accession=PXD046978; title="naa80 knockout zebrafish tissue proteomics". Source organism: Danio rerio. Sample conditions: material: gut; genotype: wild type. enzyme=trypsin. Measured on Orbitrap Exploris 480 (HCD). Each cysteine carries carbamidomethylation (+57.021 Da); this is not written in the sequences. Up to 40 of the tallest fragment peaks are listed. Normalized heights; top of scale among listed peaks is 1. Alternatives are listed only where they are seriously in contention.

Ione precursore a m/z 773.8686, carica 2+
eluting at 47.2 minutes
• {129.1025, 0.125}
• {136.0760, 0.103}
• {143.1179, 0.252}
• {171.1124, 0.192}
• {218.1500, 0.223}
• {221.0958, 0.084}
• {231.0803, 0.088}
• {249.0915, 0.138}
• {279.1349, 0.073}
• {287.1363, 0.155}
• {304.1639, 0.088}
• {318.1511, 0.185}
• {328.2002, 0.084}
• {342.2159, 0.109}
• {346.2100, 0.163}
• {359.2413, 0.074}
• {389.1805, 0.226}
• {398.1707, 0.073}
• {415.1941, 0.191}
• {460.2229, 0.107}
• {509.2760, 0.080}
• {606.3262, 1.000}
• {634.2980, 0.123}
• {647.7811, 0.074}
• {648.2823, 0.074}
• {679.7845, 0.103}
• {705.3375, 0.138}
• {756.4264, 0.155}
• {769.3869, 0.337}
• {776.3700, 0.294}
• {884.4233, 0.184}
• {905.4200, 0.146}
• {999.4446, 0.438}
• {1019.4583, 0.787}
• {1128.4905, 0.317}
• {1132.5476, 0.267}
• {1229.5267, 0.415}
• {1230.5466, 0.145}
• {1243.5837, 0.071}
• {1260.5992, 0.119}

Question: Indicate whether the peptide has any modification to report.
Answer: None.

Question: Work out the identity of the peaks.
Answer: 359.24: y3 +LAR, 634.30: y5 +CD, 705.34: y6 +A, 776.37: y7 +A, 905.42: y8 +E, 1019.46: y9 +N, 1132.55: y10 +I, 1260.60: y11 +Q, 287.14: b3 +TGQ, 415.19: b4 +Q, 342.22: y3-NH3, 1243.58: y11-NH3, 398.17: b4-NH3

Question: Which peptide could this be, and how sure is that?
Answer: TGQQINEAACDLAR
Match confidence: 99%

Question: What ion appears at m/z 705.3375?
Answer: m/z 705.3375 corresponds to y6, i.e. the last 6 residues (ACDLAR), charge 1+.